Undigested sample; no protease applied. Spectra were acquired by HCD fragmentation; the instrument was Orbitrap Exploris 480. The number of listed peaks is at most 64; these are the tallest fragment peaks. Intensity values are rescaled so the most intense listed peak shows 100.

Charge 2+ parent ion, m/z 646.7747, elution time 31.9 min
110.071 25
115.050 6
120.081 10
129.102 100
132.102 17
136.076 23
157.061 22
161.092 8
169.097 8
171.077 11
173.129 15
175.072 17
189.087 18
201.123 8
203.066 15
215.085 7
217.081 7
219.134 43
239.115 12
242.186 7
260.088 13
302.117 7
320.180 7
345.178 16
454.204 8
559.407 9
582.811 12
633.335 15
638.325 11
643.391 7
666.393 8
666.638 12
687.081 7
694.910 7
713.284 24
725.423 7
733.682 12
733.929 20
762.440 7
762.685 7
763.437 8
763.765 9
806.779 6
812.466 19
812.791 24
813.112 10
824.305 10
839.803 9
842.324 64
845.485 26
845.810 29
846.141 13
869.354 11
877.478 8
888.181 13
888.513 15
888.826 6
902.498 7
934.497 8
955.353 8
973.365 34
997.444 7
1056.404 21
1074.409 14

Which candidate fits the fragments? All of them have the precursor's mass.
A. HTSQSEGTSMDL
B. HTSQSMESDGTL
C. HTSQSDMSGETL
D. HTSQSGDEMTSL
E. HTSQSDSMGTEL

(D)
Matched b and y fragment ions: 3 for A, 3 for B, 3 for C, 9 for D and 3 for E.

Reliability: 99%
Peak labels: [(132.102, "y(1)+"), (219.134, "y(2)+"), (320.180, "y(3)+"), (239.115, "b(2)+"), (454.204, "b(4)+"), (713.284, "b(7)+"), (842.324, "b(8)+"), (973.365, "b(9)+"), (1074.409, "b(10)+"), (201.123, "y(2)-H2O+"), (824.305, "b(8)-H2O+"), (955.353, "b(9)-H2O+"), (1056.404, "b(10)-H2O+"), (260.088, "int SGD"), (110.071, "H immonium")]